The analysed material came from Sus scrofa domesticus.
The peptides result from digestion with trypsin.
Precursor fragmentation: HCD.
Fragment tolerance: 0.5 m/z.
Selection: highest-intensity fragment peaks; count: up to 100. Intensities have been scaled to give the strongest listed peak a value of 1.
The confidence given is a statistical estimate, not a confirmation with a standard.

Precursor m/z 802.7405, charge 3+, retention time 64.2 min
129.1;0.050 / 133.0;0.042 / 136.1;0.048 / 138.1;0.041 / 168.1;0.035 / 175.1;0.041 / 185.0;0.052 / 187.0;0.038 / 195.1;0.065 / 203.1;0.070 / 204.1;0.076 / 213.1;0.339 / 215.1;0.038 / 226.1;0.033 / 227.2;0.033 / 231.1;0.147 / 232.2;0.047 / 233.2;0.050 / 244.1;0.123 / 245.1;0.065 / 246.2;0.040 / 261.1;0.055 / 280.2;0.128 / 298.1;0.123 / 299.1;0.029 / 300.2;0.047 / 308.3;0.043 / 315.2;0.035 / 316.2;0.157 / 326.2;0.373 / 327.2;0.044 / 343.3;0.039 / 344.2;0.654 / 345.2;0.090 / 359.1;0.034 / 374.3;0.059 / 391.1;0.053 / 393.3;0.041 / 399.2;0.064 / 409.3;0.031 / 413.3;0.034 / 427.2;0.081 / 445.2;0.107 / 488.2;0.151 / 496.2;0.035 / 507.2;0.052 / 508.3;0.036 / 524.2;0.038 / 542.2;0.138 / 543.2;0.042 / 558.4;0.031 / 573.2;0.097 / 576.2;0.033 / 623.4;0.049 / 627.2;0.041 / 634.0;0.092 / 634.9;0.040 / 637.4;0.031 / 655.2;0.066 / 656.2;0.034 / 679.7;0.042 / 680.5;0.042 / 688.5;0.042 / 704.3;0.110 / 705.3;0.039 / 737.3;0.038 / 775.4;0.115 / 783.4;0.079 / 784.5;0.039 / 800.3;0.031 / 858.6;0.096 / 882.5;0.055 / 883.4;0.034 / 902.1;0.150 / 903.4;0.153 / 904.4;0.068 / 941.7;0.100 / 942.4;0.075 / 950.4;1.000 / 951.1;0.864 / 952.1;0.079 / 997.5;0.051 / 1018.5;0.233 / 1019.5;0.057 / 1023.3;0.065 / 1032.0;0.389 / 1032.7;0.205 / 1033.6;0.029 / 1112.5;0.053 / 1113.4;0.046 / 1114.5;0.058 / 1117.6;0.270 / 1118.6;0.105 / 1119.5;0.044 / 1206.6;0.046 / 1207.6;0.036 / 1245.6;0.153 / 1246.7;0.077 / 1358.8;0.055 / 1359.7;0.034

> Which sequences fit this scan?
#1 [Acetyl]-STLYPSLEDLKVDQAMQAQAR, 0.99

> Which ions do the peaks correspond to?
175.1 y1+, 374.3 y3+, 445.2 y4+, 573.2 y5+, 704.3 y6+, 775.4 y7+, 903.4 y8+, 1018.5 y9+, 1117.6 y10+, 1245.6 y11+, 623.4 y11++, 1358.8 y12+, 858.6 y15++, 902.1 y16++, 950.4 y17++, 634.0 y17+++, 1032.0 y18++, 231.1 b2+, 344.2 b3+, 507.2 b4+, 427.2 y4-H2O+, 941.7 y17-H2O++, 213.1 b2-H2O+, 326.2 b3-H2O+, 203.1 a2+, 316.2 a3+, 136.1 Imm-Y, 705.3 y6+ isotope, 904.4 y8+ isotope, 1019.5 y9+ isotope, 1118.6 y10+ isotope, 1246.7 y11+ isotope, 1359.7 y12+ isotope

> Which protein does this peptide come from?
PDZ domain-containing protein (A0A8D0UY02), residues 2 to 22; it is shared, with other genes numbering 3.